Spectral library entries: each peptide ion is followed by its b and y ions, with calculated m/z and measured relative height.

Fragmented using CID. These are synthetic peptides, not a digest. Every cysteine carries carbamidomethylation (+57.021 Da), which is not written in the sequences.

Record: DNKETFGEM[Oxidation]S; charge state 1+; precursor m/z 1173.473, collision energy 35
[358.17,15] <b3>
[382.13,7] <y3>
[439.15,14] <y4>
[487.21,73] <b4>
[586.22,96] <y5>
[588.26,102] <b5>
[687.27,208] <y6>
[735.33,275] <b6>
[792.35,72] <b7>
[816.31,78] <y7>
[921.39,443] <b8>
[944.40,263] <y8>
[1058.45,1000] <y9>
[1068.43,325] <b9>

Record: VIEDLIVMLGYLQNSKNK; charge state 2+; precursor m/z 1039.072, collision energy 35
[342.20,43] <b3>
[389.25,24] <y3>
[457.23,131] <b4>
[476.28,78] <y4>
[526.28,27] <y9^2+>
[570.31,319] <b5>
[590.33,160] <y5>
[683.40,332] <b6>
[718.38,148] <y6>
[754.42,92] <y13^2+>
[782.47,257] <b7>
[810.96,81] <y14^2+>
[831.47,298] <y7>
[868.47,206] <y15^2+>
[913.51,334] <b8>
[933.00,92] <y16^2+>
[966.02,28] <b17^2+>
[989.54,50] <y17^2+>
[994.53,438] <y8>
[1026.59,138] <b9>
[1051.55,1000] <y9>
[1083.61,147] <b10>
[1164.64,570] <y10>
[1246.68,119] <b11>
[1295.68,827] <y11>
[1359.76,68] <b12>
[1394.75,591] <y12>
[1487.82,14] <b13>
[1507.83,187] <y13>
[1601.86,15] <b14>
[1620.91,30] <y14>
[1688.89,21] <b15>
[1735.94,11] <y15>
[1816.99,8] <b16>
[1864.98,9] <y16>
[1931.03,12] <b17>
[1978.07,1] <y17>

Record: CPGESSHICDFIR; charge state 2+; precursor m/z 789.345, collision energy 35
[258.09,46] <b2>
[288.20,58] <y2>
[315.11,82] <b3>
[378.14,11] <b7^2+>
[412.21,46] <y6^2+>
[434.68,22] <b8^2+>
[435.27,426] <y3>
[444.15,92] <b4>
[524.26,28] <y8^2+>
[531.19,104] <b5>
[550.30,100] <y4>
[567.77,66] <y9^2+>
[572.21,38] <b10^2+>
[618.22,334] <b6>
[632.29,78] <y10^2+>
[645.75,122] <b11^2+>
[660.80,1000] <y11^2+>
[702.29,60] <b12^2+>
[709.33,144] <y12^2+>
[710.33,439] <y5>
[755.28,181] <b7>
[823.41,236] <y6>
[868.36,149] <b8>
[960.47,185] <y7>
[1028.39,35] <b9>
[1047.50,231] <y8>
[1134.54,316] <y9>
[1143.42,241] <b10>
[1263.58,96] <y10>
[1290.49,40] <b11>
[1320.60,66] <y11>
[1403.57,96] <b12>
[1417.65,2] <y12>

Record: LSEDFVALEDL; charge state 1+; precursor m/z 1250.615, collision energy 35
[445.19,45] <b4>
[489.26,3] <y4>
[560.29,259] <y5>
[592.26,14] <b5>
[659.36,167] <y6>
[691.33,221] <b6>
[762.37,275] <b7>
[806.43,80] <y7>
[875.45,486] <b8>
[921.46,13] <y8>
[1004.49,778] <b9>
[1050.50,33] <y9>
[1119.52,1000] <b10>
[1137.53,46] <y10>

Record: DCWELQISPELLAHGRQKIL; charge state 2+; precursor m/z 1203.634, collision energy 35
[373.28,6] <y3>
[462.14,34] <b3>
[501.34,9] <y4>
[591.19,114] <b4>
[639.39,4] <y11^2+>
[657.44,33] <y5>
[687.91,23] <y12^2+>
[704.27,120] <b5>
[714.46,274] <y6>
[731.43,21] <y13^2+>
[787.97,23] <y14^2+>
[832.33,88] <b6>
[851.52,311] <y7>
[875.42,4] <b15^2+>
[908.54,101] <y16^2+>
[922.56,333] <y8>
[945.41,143] <b7>
[953.47,20] <b16^2+>
[973.07,61] <y17^2+>
[1017.50,63] <b17^2+>
[1032.45,79] <b8>
[1035.64,175] <y9>
[1066.10,122] <y18^2+>
[1081.54,403] <b18^2+>
[1129.50,695] <b9>
[1138.09,356] <b19^2+>
[1146.12,514] <y19^2+>
[1148.73,225] <y10>
[1258.54,16] <b10>
[1277.77,35] <y11>
[1371.62,28] <b11>
[1374.82,764] <y12>
[1461.85,1000] <y13>
[1484.71,29] <b12>
[1555.75,30] <b13>
[1574.94,313] <y14>
[1692.81,128] <b14>
[1703.00,140] <y15>
[1749.83,20] <b15>
[1816.08,46] <y16>
[1905.93,29] <b16>
[1945.12,14] <y17>

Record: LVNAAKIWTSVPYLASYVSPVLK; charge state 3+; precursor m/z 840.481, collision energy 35
[260.20,26] <y2>
[272.18,4] <y5^2+>
[299.19,3] <b6^2+>
[327.20,4] <b3>
[359.27,7] <y3>
[398.24,16] <b4>
[403.24,1] <y7^2+>
[448.77,2] <b8^2+>
[456.32,736] <y4>
[469.28,11] <b5>
[482.28,3] <y9^2+>
[499.30,6] <b9^2+>
[543.35,377] <y5>
[592.35,43] <b11^2+>
[597.37,28] <b6>
[640.87,12] <b12^2+>
[642.42,495] <y6>
[668.88,352] <y12^2+>
[710.46,23] <b7>
[718.41,30] <y13^2+>
[722.40,22] <b13^2+>
[778.95,104] <b14^2+>
[805.48,327] <y7>
[812.45,95] <y15^2+>
[814.46,151] <b15^2+>
[857.98,38] <b16^2+>
[892.51,238] <y8>
[896.54,42] <b8>
[905.49,11] <y16^2+>
[939.51,98] <b17^2+>
[962.03,8] <y17^2+>
[963.55,162] <y9>
[989.05,318] <b18^2+>
[997.58,41] <b9>
[1026.08,25] <y18^2+>
[1032.56,1000] <b19^2+>
[1061.60,11] <y19^2+>
[1076.64,33] <y10>
[1081.09,14] <b20^2+>
[1084.61,34] <b10>
[1097.12,19] <y20^2+>
[1154.14,22] <y21^2+>
[1183.68,292] <b11>
[1187.16,190] <b22^2+>
[1203.68,5] <y22^2+>
[1239.70,11] <y11>
[1280.74,1] <b12>
[1336.75,140] <y12>
[1435.82,4] <y13>
[1443.80,10] <b13>
[1556.88,14] <b14>
[1623.90,2] <y15>
[1627.92,4] <b15>
[1878.02,2] <b17>

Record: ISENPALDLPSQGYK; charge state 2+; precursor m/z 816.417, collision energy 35
[310.18,16] <y2>
[330.17,11] <b3>
[367.20,71] <y3>
[396.72,20] <y7^2+>
[444.21,137] <b4>
[454.23,4] <y8^2+>
[495.26,18] <y4>
[541.26,16] <b5>
[546.29,1] <y10^2+>
[582.29,53] <y5>
[594.82,174] <y11^2+>
[612.30,65] <b6>
[651.84,109] <y12^2+>
[679.34,1000] <y6>
[716.36,69] <y13^2+>
[725.38,187] <b7>
[759.88,72] <y14^2+>
[792.43,455] <y7>
[840.41,201] <b8>
[907.45,848] <y8>
[953.49,330] <b9>
[1020.54,320] <y9>
[1050.55,11] <b10>
[1091.57,116] <y10>
[1137.58,18] <b11>
[1188.63,957] <y11>
[1265.64,44] <b12>
[1302.67,102] <y12>
[1322.66,21] <b13>
[1431.71,16] <y13>
[1485.72,50] <b14>
[1518.74,13] <y14>

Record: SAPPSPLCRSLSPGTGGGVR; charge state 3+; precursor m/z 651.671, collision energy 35
[223.13,5] <y5^2+>
[256.13,55] <b3>
[273.65,4] <y6^2+>
[274.19,18] <y2>
[302.16,7] <y7^2+>
[331.21,2] <y3>
[350.69,146] <y8^2+>
[353.18,15] <b4>
[388.23,7] <y4>
[394.21,74] <y9^2+>
[440.21,50] <b5>
[445.25,34] <y5>
[483.74,15] <b9^2+>
[494.26,25] <y11^2+>
[527.26,24] <b10^2+>
[537.27,53] <b6>
[546.30,70] <y6>
[572.32,50] <y12^2+>
[583.80,293] <b11^2+>
[603.32,96] <y7>
[627.32,272] <b12^2+>
[675.85,43] <b13^2+>
[700.37,164] <y8>
[708.87,11] <y14^2+>
[757.40,210] <y15^2+>
[783.39,59] <b16^2+>
[787.41,188] <y9>
[800.91,32] <y16^2+>
[811.90,18] <b17^2+>
[840.41,20] <b18^2+>
[849.44,967] <y17^2+>
[889.95,25] <b19^2+>
[897.97,1000] <y18^2+>
[900.49,16] <y10>
[933.49,4] <y19^2+>
[987.52,12] <y11>
[1053.51,7] <b10>
[1143.62,2] <y12>
[1166.60,19] <b11>
[1253.63,47] <b12>

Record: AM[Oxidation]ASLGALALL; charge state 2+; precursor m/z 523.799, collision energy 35
[219.08,41] <b2>
[245.19,338] <y2>
[290.12,75] <b3>
[316.22,270] <y3>
[377.15,45] <b4>
[429.31,360] <y4>
[490.23,153] <b5>
[500.34,210] <y5>
[547.25,25] <b6>
[557.37,309] <y6>
[618.29,514] <b7>
[670.45,89] <y7>
[731.38,635] <b8>
[757.48,142] <y8>
[802.41,1000] <b9>
[915.50,514] <b10>

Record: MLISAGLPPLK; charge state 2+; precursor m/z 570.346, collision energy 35
[245.13,157] <b2>
[260.20,5] <y2>
[284.20,1] <y5^2+>
[348.23,2] <y7^2+>
[357.25,29] <y3>
[358.22,92] <b3>
[445.25,40] <b4>
[448.28,86] <y9^2+>
[454.30,1000] <y4>
[504.83,13] <y10^2+>
[516.29,112] <b5>
[573.31,4] <b6>
[624.41,335] <y6>
[686.39,491] <b7>
[695.45,109] <y7>
[782.48,313] <y8>
[783.44,92] <b8>
[880.50,4] <b9>
[895.56,267] <y9>
[993.58,84] <b10>
[1008.65,16] <y10>